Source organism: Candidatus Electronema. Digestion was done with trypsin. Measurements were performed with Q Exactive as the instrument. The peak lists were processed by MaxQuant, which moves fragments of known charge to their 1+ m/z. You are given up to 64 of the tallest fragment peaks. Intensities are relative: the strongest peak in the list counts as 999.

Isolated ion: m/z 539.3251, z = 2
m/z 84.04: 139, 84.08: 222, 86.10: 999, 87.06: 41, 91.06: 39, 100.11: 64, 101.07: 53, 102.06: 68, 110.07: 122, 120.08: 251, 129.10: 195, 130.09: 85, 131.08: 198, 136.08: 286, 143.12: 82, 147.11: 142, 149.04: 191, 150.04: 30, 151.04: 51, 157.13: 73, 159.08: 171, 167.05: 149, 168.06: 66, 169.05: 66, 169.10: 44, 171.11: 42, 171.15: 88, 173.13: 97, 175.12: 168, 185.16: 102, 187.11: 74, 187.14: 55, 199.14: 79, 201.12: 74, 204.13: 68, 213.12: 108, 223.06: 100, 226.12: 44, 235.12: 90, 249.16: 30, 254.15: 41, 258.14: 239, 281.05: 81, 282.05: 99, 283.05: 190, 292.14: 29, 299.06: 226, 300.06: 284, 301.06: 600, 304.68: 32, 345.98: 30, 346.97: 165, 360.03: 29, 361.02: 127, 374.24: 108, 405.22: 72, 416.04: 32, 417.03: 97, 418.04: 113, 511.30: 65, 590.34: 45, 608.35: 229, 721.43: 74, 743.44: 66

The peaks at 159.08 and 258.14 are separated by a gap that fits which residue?
The interval measures 99.06 and matches valine (V), residue mass 99.07.

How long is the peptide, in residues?
Its length is 11 residues.

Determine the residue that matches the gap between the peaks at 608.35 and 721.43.
A residue mass of 113.08, that of leucine or isoleucine (L/I), matches the observed gap of 113.08.

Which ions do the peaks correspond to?
y(1) +K at 147.11; y(2) +G at 204.13; y(4) +GI at 374.24; y(5) +H at 511.30; y(6) +P at 608.35; y(6) 2+ at 304.68; y(7) +L at 721.43; b(2) +SA at 159.08; b(3) +V at 258.14; y(1)-H2O at 129.10; y(1)-NH3 at 130.09; y(2)-NH3 at 187.11; a(2) at 131.08; int. PHG at 292.14; int. LPHG at 405.22; immonium K-NH3 at 84.08; immonium L/I at 86.10; immonium H at 110.07

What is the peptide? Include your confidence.
SAVVLPHGIGK (99%)

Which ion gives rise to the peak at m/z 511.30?
Peak at m/z 511.30, assigned y(5): the last 5 residues (HGIGK), charge 1+.

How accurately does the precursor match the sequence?
Error in ppm: +1.3 (calculated m/z 539.3244).

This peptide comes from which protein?
Large ribosomal subunit protein uL1 (rplA, A0A521G544), residues 61 to 71.

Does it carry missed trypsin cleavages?
None present.